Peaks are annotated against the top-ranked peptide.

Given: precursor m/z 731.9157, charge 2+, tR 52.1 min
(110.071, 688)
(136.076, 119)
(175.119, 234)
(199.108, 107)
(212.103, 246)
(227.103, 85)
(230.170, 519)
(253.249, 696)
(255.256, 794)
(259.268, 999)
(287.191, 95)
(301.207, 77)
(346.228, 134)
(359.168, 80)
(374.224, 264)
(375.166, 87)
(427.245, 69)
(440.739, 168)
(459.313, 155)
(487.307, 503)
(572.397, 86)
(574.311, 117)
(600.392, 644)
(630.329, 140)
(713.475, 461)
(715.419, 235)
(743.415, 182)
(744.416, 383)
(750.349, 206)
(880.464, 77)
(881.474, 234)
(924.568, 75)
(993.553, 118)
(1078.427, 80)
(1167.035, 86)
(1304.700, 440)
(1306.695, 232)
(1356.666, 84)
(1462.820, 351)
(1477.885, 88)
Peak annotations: 175.119 (y1 +R); 750.349 (y6); 287.191 (b1 +(+229.16)-G); 374.224 (b2 +S); 487.307 (b3 +L); 600.392 (b4 +L); 713.475 (b5 +L); 924.568 (b7 +PN); 359.168 (y3-NH3); 346.228 (a2); 459.313 (a3); 572.397 (a4); 1462.820 (p); 375.166 (internal PNY); 136.076 (immonium Y); 230.170 (whole tag)
Interpretation: (+229.16)-GSLLLPNYNSR (near certain)
Mods: a TMT 6/10/11-plex tag on the N-terminus
Chemical formula: C62[13C]4H108N17[15N]O19
Theoretical neutral mass: 1461.8143 Da
Share of listed intensity explained: 38%
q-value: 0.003
Precursor neutral mass: 1461.817 Da
Residues whose order the peaks leave open: P6-N7, Y8-S10

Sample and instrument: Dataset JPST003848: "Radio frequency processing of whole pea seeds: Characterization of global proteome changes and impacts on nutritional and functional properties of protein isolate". Organism: Lathyrus oleraceus subsp. oleraceus. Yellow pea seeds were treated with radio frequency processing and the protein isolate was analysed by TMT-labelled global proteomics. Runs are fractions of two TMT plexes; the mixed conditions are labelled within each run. Conditions of this sample: material: seed protein isolate. The protease here was trypsin. Instrument of acquisition: Q Exactive.